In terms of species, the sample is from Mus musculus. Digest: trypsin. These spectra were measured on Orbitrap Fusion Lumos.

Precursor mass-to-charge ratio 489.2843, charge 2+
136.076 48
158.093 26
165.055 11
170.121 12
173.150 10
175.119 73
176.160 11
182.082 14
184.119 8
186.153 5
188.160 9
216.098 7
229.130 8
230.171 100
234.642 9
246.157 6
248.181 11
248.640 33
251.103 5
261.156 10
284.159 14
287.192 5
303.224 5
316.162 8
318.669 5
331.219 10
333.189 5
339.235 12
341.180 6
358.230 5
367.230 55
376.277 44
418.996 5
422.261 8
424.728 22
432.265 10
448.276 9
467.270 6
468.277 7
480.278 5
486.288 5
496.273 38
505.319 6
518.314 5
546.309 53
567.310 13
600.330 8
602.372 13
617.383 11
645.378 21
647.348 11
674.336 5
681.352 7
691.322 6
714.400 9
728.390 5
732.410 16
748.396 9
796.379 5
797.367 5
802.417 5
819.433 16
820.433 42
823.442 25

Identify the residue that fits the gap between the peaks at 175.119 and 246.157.
It works out to 71.038, which fits alanine (A) (residue mass 71.037).

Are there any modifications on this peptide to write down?
Modified: yes (a TMT 6/10/11-plex tag on the N-terminus).

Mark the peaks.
{"175.119": "y1", "246.157": "y2", "333.189": "y3", "647.348": "y6", "331.219": "b1", "432.265": "b2", "546.309": "b3", "645.378": "b4", "732.410": "b5", "158.093": "y1-NH3", "229.130": "y2-NH3", "316.162": "y3-NH3", "714.400": "b5-H2O", "303.224": "a1", "518.314": "a3", "617.383": "a4", "480.278": "precursor-H2O 2+", "230.171": "whole tag"}

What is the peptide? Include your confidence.
[+229.1629]-TTNVSAR
ID confidence: 98%